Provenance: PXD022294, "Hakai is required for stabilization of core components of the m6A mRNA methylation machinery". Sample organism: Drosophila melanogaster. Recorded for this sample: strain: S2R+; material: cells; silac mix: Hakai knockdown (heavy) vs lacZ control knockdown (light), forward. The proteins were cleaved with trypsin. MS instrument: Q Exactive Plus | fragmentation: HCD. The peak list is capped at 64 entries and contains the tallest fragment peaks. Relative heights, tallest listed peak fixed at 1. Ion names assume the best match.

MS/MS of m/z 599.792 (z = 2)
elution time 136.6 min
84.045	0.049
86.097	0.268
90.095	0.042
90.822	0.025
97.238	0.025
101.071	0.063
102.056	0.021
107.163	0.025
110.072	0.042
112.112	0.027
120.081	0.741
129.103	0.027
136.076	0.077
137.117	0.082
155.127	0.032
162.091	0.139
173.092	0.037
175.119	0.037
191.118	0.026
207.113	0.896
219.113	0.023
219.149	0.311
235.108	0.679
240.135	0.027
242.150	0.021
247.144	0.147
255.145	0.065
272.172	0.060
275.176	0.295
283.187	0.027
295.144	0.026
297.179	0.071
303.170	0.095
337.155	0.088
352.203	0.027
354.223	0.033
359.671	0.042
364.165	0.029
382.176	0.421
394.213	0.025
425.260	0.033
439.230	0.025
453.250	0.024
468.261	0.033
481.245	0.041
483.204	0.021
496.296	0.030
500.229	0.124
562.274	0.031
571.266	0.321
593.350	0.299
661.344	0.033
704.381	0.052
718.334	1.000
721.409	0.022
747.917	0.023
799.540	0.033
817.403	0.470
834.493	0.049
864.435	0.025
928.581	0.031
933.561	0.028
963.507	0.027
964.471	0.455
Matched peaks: 175.119 (y1), 272.172 (y2), 500.229 (y3), 571.266 (y4), 718.334 (y5), 359.671 (y5²⁺), 817.403 (y6), 964.471 (y7), 235.108 (b2), 382.176 (b3), 481.245 (b4), 255.145 (y2-NH3), 483.204 (y3-NH3), 364.165 (b3-H2O), 207.113 (a2), 453.250 (a4), 191.118 (int(FA-CO)), 219.113 (int(FA)), 219.149 (int(FV-CO)), 247.144 (int(FV)), 295.144 (int(FF)), 394.213 (int(FFV)), 120.081 (imm F)
Putative peptide: SFFVFAC(nem)PR
Certainty: 0.99
Modified residues: N-ethylmaleimide on C7
Chemical formula: C58H79N13O13S
Intensity explained: 71%
Bond coverage: 7 of 8
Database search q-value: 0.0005
Taxon: Drosophila melanogaster
Residues whose order the peaks leave open: S1-F2